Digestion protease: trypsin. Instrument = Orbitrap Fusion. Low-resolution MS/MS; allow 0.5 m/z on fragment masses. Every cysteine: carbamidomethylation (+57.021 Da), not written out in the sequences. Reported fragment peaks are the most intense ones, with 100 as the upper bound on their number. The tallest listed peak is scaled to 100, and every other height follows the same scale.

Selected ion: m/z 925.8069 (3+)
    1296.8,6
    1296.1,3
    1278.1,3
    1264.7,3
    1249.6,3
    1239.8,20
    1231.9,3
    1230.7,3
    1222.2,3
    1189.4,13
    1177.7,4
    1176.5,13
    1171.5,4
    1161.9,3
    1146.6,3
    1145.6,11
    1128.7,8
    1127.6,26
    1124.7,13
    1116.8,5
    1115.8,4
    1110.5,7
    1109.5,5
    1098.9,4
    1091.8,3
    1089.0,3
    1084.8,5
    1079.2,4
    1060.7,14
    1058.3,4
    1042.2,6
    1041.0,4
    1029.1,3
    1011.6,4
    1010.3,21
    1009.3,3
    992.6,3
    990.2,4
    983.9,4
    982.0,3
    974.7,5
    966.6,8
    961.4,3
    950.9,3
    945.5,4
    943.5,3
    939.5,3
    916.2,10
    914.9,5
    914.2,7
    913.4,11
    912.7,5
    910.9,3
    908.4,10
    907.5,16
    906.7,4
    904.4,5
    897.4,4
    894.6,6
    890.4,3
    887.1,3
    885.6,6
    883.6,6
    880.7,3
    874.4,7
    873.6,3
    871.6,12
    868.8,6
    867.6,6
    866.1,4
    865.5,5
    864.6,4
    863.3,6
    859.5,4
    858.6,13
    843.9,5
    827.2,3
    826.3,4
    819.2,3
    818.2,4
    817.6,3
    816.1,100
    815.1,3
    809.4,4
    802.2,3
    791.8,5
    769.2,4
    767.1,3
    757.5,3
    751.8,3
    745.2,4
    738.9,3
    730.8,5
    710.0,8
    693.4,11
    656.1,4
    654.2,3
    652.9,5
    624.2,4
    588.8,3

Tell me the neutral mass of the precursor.
In daltons, 2774.399, from (m/z − 1.00728) × 3.

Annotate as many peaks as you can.
693.4 [y7], 907.5 [y9], 1176.5 [y12], 816.1 [y16++], 916.2 [y18++], 1010.3 [y20++], 1060.7 [y21++], 1124.7 [y22++], 1189.4 [y23++], 1239.8 [y24++], 757.5 [b7], 945.5 [b9], 1145.6 [b11], 1127.6 [b11-H2O], 908.4 [y9 isotope], 1146.6 [b11 isotope], 1177.7 [y12 isotope]

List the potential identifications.
AILTEQTSTTVPDNKPATDVPFSAGSK (prob. 99%)

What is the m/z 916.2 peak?
Ion: y18++. m/z: 916.2. Corresponds to the last 18 residues (TVPDNKPATDVPFSAGSK), charge 2+.